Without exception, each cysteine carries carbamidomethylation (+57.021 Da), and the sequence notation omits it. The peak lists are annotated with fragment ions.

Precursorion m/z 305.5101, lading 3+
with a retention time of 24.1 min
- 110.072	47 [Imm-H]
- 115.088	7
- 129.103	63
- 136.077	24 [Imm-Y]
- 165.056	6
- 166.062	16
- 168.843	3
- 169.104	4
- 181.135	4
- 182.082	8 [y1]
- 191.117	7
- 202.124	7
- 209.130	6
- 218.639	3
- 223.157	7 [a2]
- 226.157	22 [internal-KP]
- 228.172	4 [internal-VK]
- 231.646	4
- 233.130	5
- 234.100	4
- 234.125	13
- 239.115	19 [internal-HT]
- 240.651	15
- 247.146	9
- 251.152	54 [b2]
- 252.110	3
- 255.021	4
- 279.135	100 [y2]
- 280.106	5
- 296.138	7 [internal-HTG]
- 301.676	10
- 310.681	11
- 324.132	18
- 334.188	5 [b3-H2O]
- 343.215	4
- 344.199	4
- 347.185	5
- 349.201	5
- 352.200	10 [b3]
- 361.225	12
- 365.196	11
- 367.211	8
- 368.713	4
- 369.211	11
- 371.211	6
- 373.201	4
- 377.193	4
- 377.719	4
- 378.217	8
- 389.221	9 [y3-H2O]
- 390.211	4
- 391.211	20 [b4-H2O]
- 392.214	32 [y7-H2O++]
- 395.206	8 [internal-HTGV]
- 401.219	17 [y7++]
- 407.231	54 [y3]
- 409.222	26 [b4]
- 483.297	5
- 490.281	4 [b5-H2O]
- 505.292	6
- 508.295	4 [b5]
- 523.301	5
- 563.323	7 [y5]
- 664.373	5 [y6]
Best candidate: IHTGVKPY
Estimated confidence: very strong
Not ruled out: nothing close
PTMs: none | Molecular formula: C43H67N11O11 | Calculated mass: 913.5022 Da | Precursor error: +6.9 ppm | Intensity explained: 59% | Backbone bonds with an ion: 7 of 7

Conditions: Source organism: Homo sapiens. Peptides were fragmented with HCD.